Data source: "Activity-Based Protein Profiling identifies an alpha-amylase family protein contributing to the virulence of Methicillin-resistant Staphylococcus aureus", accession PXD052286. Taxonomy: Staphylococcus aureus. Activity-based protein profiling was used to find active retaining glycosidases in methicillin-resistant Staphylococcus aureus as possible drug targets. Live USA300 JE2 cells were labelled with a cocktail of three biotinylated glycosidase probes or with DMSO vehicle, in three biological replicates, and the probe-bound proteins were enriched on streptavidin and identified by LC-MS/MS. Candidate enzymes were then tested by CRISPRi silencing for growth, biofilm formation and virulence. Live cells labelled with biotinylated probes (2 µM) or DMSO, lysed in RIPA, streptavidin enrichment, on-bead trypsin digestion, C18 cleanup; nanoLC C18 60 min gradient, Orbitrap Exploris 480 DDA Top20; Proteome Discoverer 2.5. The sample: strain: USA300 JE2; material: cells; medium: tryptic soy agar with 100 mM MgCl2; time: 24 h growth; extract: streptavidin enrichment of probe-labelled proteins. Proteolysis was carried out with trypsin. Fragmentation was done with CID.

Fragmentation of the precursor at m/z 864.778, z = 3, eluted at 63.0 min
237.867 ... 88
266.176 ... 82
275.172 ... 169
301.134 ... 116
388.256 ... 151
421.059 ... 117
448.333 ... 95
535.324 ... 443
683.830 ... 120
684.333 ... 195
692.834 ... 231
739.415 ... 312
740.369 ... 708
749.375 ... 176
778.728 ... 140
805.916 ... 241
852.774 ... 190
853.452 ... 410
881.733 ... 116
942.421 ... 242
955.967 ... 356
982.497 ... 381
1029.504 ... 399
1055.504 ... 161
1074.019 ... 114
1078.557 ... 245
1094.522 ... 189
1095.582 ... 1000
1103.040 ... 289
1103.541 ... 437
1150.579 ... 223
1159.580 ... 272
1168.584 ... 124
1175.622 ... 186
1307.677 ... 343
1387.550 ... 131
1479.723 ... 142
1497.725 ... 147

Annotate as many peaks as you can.
1095.582 [y9]; 535.324 [y4]; 853.452 [y7]; 982.497 [y8]; 739.415 [y6]; 1078.557 [y9-NH3]; 942.421 [b9]; 1150.579 [b11-H2O]; 275.172 [y2]; 1055.504 [b10]; 388.256 [y3]; 1497.725 [b14]; 1479.723 [b14-H2O]; 1168.584 [b11]

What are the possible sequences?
{"EIADNADNVLLDTIIENGFFIQK": "99%"}